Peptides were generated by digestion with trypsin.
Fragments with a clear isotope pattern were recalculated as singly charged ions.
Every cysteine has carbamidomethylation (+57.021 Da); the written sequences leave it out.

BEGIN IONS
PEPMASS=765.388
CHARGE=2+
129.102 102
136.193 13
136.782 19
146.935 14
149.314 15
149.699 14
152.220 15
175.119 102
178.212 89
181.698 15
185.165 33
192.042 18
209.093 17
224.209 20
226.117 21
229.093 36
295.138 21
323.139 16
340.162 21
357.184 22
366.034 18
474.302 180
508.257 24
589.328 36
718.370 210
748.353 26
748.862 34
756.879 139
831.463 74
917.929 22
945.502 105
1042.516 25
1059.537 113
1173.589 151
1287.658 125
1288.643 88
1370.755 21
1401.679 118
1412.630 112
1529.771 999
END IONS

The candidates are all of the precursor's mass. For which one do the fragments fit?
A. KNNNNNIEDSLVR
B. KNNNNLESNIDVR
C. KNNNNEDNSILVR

It's A: KNNNNNIEDSLVR. Matching b and y ions: 10 for A, 6 for B and 6 for C.

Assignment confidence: high
Fragment annotation: y1 175.12 | b2-NH3 226.12 | NN internal 229.09 | b3-NH3 340.16 | b3 357.18 | y4 474.30 | y5 589.33 | y6 718.37 | prec-NH3(2+) 756.88 | y7 831.46 | y8 945.50 | y9-NH3 1042.52 | y9 1059.54 | y10 1173.59 | y12 1401.68 | prec 1529.77